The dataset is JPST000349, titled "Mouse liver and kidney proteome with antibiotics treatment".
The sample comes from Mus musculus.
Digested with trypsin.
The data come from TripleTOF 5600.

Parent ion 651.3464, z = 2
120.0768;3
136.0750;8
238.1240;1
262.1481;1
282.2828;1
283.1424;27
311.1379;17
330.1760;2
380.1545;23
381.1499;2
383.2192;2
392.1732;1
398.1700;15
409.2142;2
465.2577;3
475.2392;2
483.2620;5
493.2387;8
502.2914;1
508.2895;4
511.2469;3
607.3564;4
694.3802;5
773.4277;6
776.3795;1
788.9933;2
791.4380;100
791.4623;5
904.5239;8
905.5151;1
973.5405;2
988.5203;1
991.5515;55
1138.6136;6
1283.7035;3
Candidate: YFSLPSVVFSR (confident, 99%)
Modifications: none; Theoretical neutral mass: 1300.6816 Da; Matched intensity: 89%; Bonds covered: 9 of 10; Source protein: UDP-glucuronosyltransferase 1A7 (Ugt1a7, Q6ZQM8); Neutral mass: 1300.678 Da; Residues the ladder does not order: S10-R11
Annotation:
262.1481  y2
409.2142  y3
508.2895  y4
607.3564  y5
694.3802  y6
791.4380  y7
904.5239  y8
991.5515  y9
1138.6136  y10
311.1379  b2
398.1700  b3
511.2469  b4
773.4277  y7-18
973.5405  y9-18
380.1545  b3-18
493.2387  b4-18
283.1424  a2
136.0750  imm(Y)